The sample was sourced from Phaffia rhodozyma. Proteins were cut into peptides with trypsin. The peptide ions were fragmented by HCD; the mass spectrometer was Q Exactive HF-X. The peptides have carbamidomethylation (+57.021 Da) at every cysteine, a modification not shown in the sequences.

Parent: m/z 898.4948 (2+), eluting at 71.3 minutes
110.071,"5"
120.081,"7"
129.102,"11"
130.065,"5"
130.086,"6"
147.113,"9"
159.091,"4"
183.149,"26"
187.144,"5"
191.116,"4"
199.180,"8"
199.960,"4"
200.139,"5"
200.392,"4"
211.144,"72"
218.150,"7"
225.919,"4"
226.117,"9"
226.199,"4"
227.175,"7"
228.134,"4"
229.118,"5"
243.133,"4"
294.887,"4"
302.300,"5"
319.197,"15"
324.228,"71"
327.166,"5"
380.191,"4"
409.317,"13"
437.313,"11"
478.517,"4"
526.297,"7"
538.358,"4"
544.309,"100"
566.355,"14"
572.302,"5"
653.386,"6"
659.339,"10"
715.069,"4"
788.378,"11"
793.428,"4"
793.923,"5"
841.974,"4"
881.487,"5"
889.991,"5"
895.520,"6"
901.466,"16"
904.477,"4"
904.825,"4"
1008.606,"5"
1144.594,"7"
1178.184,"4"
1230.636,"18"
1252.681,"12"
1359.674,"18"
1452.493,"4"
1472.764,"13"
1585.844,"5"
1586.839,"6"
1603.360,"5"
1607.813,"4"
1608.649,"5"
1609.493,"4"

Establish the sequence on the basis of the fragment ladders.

Neutral precursor mass: 1794.975 Da, from m/z 898.4948 at charge 2+.

y ladder (C-terminus first), start = water + proton (19.018):
y1 147.113: +128.095 = K
y2 218.150: +71.037 = A
y3 319.197: +101.047 = T
y5 544.309: +225.112 = maybe P + Q; order not shown
y6 659.339: +115.030 = D
y7 788.378: +129.039 = E
y8 901.466: +113.088 = L/I
y? 1230.636: +329.170 = an unresolved gap
y? 1359.674: +129.038 = E
y? 1472.764: +113.090 = L/I
y? 1585.844: +113.080 = L/I
The whole peptide (MH+) lies 210.14 above the last y ion, matching maybe L/I + P; order not shown

Start at 1.007 (a proton) and follow the b series from the N-terminus:
b2 211.144: +210.137 = maybe L/I + P; order not shown
b3 324.228: +113.084 = L/I
b4 437.313: +113.085 = L/I
b5 566.355: +129.042 = E
b6 653.386: +87.031 = S
b? 895.520: +242.134 = maybe E + L/I, or K + N; order not shown
b? 1008.606: +113.086 = L/I
b? 1252.681: +244.075 = maybe D + E, or M(+15.99) + P; order not shown

These steps get as far as [210.137 Da]LLES[242.134 Da]LED[225.112 Da]TAK, leaving the gaps open. L = Leu or Ile.

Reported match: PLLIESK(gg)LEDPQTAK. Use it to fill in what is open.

210.137 Da is PL, whose residues add up to 210.137.
242.134 Da is K(gg), whose residues add up to 242.138.
225.112 Da is PQ, whose residues add up to 225.111.
Calculated mass 1794.973 Da; observed 1794.975 Da.

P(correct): 0.99
What each peak is:
544.31: y5
211.14: b2
324.23: b3
183.15: a2
1359.67: y11
1230.64: y10
901.47: y8
319.20: y3
566.36: b5
409.32: a4
1472.76: y12
1252.68: b10
788.38: y7
129.10: y1-H2O
437.31: b4
659.34: y6
147.11: y1
226.12: internal-PQ
199.18: internal-LL-CO
526.30: y5-H2O
218.15: y2
227.18: internal-LL
895.52: b7
653.39: b6
130.09: y1-NH3
1586.84: y13 isotope
327.17: internal-PQT
793.92: y13++ isotope
1008.61: b8
200.14: y2-H2O
1585.84: y13
572.30: y9++
793.43: y13++
538.36: a5
243.13: internal-IE